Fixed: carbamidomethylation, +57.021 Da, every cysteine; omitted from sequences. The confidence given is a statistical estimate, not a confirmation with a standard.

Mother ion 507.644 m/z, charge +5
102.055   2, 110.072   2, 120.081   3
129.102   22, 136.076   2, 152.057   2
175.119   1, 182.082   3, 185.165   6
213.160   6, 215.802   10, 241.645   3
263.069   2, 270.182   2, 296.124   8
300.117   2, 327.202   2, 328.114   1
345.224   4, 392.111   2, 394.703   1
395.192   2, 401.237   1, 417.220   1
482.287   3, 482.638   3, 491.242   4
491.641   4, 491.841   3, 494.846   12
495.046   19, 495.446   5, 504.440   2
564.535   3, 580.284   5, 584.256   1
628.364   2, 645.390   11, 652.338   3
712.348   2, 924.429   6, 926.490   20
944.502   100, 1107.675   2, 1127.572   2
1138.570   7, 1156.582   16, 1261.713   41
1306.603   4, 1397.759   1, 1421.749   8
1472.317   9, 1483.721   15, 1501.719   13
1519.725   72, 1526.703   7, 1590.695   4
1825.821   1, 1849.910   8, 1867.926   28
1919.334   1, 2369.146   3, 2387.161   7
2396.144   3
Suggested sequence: M[Oxidation]DEFKPEDELKPDPSDRRTGR
Probability: 0.90
Chemical formula: C105H168N32O39S | Intensity explained: 50% | Backbone bonds with an ion: 9 of 20 | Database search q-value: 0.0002 | Measured neutral mass: 2533.184 Da
Peak assignments: y1 = 175.119, y5 = 645.390, y5+++ = 215.802, y8 = 944.502, y10 = 1156.582, y12 = 1397.759, y16 = 1867.926, y20 = 2387.161, b2 = 263.069, b3 = 392.111, b13 = 1590.695, y5-NH3 = 628.364, y8-H2O = 926.490, y10-H2O = 1138.570, y16-H2O = 1849.910, y19-H2O++ = 1127.572, y20-H2O = 2369.146, b3-CH4SO = 328.114, b13-CH4SO = 1526.703, b16-CH4SO = 1825.821, parent-CH4SO^5 = 494.846, internal DPS = 300.117, internal PEDEL = 584.256, internal PEDELK = 712.348, imm(E) = 102.055, imm(F) = 120.081, parent-CH4SO^5 isotope = 495.046

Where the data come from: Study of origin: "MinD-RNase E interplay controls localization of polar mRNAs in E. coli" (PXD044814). Sample: Escherichia coli. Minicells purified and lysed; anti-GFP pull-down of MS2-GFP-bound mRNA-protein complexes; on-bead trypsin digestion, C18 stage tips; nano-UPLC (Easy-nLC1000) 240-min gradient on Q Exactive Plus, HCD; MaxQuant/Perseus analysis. The enzyme used for digestion was trypsin. Analysis was carried out on Q Exactive Plus. Where isotope peaks gave a fragment's charge, it was converted to its singly charged m/z.